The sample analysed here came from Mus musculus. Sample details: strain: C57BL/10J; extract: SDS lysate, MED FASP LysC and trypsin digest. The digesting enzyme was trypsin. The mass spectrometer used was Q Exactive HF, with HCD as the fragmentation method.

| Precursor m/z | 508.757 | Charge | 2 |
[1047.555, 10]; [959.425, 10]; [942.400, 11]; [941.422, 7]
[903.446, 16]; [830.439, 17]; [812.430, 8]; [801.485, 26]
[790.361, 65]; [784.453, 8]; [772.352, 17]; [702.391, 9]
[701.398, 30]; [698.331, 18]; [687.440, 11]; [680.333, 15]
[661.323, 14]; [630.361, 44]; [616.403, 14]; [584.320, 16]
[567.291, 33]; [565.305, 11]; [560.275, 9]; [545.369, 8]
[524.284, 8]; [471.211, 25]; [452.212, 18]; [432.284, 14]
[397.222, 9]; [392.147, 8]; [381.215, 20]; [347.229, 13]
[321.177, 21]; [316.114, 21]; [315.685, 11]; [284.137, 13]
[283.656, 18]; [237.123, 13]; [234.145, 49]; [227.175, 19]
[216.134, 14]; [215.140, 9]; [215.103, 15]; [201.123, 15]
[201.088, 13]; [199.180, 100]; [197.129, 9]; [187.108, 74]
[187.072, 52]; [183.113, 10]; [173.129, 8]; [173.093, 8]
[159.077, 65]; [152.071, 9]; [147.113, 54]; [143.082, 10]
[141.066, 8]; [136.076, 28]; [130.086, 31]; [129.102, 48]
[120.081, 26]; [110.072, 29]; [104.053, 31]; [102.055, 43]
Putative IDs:
1) DAEAPWLSK - firm, 99%
PTMs: none | Calculated monoisotopic mass: 1015.4975 Da | Intensity explained: 36% | Bond coverage: 6 of 8 | Residues whose order the peaks leave open: D1-A2, P5-W6
Peak assignments:
[1047.555, 10] "n/a"; [959.425, 10] "n/a"; [942.400, 11] "n/a"; [941.422, 7] "n/a"
[903.446, 16] "n/a"; [830.439, 17] "y7"; [812.430, 8] "y7-H2O"; [801.485, 26] "n/a"
[790.361, 65] "n/a"; [784.453, 8] "n/a"; [772.352, 17] "n/a"; [702.391, 9] "n/a"
[701.398, 30] "y6"; [698.331, 18] "n/a"; [687.440, 11] "n/a"; [680.333, 15] "n/a"
[661.323, 14] "n/a"; [630.361, 44] "y5"; [616.403, 14] "n/a"; [584.320, 16] "n/a"
[567.291, 33] "n/a"; [565.305, 11] "n/a"; [560.275, 9] "n/a"; [545.369, 8] "n/a"
[524.284, 8] "n/a"; [471.211, 25] "n/a"; [452.212, 18] "n/a"; [432.284, 14] "n/a"
[397.222, 9] "internal-PWL"; [392.147, 8] "n/a"; [381.215, 20] "n/a"; [347.229, 13] "y3"
[321.177, 21] "n/a"; [316.114, 21] "b3"; [315.685, 11] "y5^2"; [284.137, 13] "n/a"
[283.656, 18] "n/a"; [237.123, 13] "n/a"; [234.145, 49] "y2"; [227.175, 19] "n/a"
[216.134, 14] "y2-H2O"; [215.140, 9] "n/a"; [215.103, 15] "n/a"; [201.123, 15] "n/a"
[201.088, 13] "n/a"; [199.180, 100] "n/a"; [197.129, 9] "n/a"; [187.108, 74] "n/a"
[187.072, 52] "b2"; [183.113, 10] "n/a"; [173.129, 8] "n/a"; [173.093, 8] "n/a"
[159.077, 65] "a2"; [152.071, 9] "n/a"; [147.113, 54] "y1"; [143.082, 10] "n/a"
[141.066, 8] "n/a"; [136.076, 28] "n/a"; [130.086, 31] "y1-NH3"; [129.102, 48] "y1-H2O"
[120.081, 26] "n/a"; [110.072, 29] "n/a"; [104.053, 31] "n/a"; [102.055, 43] "imm. E"